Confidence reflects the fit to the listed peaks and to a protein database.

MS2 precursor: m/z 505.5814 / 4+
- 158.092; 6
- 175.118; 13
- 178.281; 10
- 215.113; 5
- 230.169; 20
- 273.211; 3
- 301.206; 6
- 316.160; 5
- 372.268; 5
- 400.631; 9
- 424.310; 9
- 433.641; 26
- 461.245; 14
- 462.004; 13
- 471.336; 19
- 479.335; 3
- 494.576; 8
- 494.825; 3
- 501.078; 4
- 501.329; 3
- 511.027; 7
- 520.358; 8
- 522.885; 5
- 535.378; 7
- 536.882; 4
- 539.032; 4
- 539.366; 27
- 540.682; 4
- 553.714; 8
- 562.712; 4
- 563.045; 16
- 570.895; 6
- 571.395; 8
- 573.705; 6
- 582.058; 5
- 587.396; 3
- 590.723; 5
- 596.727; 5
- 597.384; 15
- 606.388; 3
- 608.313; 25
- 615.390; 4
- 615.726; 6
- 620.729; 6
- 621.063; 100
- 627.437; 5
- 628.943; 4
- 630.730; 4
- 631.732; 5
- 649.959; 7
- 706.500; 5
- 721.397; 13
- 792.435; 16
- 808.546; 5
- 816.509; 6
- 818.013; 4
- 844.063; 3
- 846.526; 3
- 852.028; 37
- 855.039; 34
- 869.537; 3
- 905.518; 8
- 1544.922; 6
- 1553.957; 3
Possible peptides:
1) (tmt)-AVK(tmt)K(tmt)IAIFGATGR - 99%
Precursor mass error: -0.4 ppm | Intensity explained: 43% | Backbone bonds with an ion: 11 of 12 | From protein: Biliverdin reductase B (BLVRB, A0A8C0SBH4) | Residues: 2-14 | Order not shown by the fragments: none
Peak identities:
158.092 y(1)-NH3+
175.118 y(1)+
215.113 y(2)-NH3+
230.169 cleaved tag
273.211 a(1)+
301.206 b(1)+
316.160 y(3)-NH3+
372.268 b(4)+++
433.641 b(6)+++
461.245 y(5)+
471.336 b(7)+++
501.078 prec-H2O++++
501.329 prec-NH3++++
520.358 b(8)+++
539.366 b(9)+++
540.682 y(11)+++
563.045 b(10)+++
573.705 y(12)+++
596.727 b(11)+++
608.313 y(6)+
649.959 b(6)++
706.500 b(7)++
721.397 y(7)+
792.435 y(8)+
808.546 b(9)++
844.063 b(10)++
905.518 y(9)+

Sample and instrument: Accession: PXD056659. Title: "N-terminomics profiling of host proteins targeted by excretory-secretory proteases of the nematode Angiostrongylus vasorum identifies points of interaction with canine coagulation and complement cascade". The study's record names Canis lupus familiaris and Angiostrongylus vasorum. Sample conditions: material: plasma (citrate); health: healthy; tmt channels: Angiostrongylus vasorum ESP-treated and PBS control, 5 dogs each; extract: post-polymer N-terminal peptides (TAILS). Proteolysis was carried out with trypsin. Acquisition: HCD on Orbitrap Fusion Lumos.